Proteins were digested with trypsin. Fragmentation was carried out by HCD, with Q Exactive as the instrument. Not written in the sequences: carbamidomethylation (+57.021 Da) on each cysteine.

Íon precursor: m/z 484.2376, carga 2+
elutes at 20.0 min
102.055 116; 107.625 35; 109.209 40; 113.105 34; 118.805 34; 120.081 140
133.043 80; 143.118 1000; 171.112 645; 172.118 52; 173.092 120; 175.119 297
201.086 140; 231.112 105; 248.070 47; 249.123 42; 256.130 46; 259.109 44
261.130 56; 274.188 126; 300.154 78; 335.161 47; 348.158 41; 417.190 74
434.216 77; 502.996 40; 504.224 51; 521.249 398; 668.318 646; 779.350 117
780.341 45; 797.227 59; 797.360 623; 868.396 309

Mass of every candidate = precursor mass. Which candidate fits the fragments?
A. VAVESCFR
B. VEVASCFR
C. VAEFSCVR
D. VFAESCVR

The answer is C. Ion matches (b and y): 4 for A, 2 for B, 10 for C and 6 for D.

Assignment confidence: firm
What each peak is: 102.06 = imm(E) | 120.08 = imm(F) | 133.04 = imm(C(cam)) | 143.12 = a2 | 171.11 = b2 | 173.09 = internal AE-CO | 175.12 = y1 | 201.09 = internal AE | 248.07 = internal SC | 261.13 = y4²⁺ | 274.19 = y2 | 300.15 = b3 | 348.16 = internal AEF | 417.19 = y3-NH3 | 434.22 = y3 | 504.22 = y4-NH3 | 521.25 = y4 | 668.32 = y5 | 779.35 = y6-H2O | 780.34 = y6-NH3 | 797.36 = y6 | 868.40 = y7